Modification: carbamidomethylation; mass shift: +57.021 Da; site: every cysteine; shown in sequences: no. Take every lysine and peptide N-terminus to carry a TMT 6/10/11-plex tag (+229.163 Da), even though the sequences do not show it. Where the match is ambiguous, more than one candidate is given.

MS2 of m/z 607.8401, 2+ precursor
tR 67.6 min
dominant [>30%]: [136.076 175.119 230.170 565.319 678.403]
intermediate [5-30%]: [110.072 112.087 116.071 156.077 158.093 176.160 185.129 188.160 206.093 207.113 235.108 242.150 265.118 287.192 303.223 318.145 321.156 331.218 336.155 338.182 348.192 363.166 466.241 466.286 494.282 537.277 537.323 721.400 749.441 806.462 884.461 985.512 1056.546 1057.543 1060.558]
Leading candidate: TYALAGAYR
ID confidence: 99%
Mods: only the fixed ones
Molecular formula: C53[13C]4H88N13[15N]O15
Theoretical neutral mass: 1213.6658 Da
Error: -0.1 ppm
Intensity explained: 79%
Bond coverage: 8 of 8
From protein: Pseudouridylate synthase 7 homolog (Pus7, Q9VSK9)
Species: Drosophila melanogaster
Observed mass: 1213.666 Da
Order not shown by the fragments: none
Matched peaks: 175.119 = y1 +R | 338.182 = y2 +Y | 466.241 = y4 +GA | 537.277 = y5 +A | 721.400 = y7 +AL | 884.461 = y8 +Y | 331.218 = b1 +T | 494.282 = b2 +Y | 565.319 = b3 +A | 678.403 = b4 +L | 749.441 = b5 +A | 806.462 = b6 +G | 158.093 = y1-NH3 | 321.156 = y2-NH3 | 303.223 = a1 | 466.286 = a2 | 537.323 = a3 | 185.129 = AL internal | 207.113 = YA-CO internal | 235.108 = YA internal | 242.150 = LAG internal | 348.192 = YAL internal | 363.166 = AGAY internal | 112.087 = Imm-R-NH3 | 136.076 = Imm-Y | 230.170 = intact tag

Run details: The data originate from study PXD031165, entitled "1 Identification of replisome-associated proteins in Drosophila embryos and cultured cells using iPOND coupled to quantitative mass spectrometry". The sample was prepared from Drosophila melanogaster. The sample: material: whole embryos; time: 3-5 h after egg laying (post-MZT); extract: iPOND streptavidin pull-down of EdU-labelled nascent chromatin; multiplexed conditions: EdU pulse and thymidine chase replicates. Protease: trypsin. Fragmented using HCD.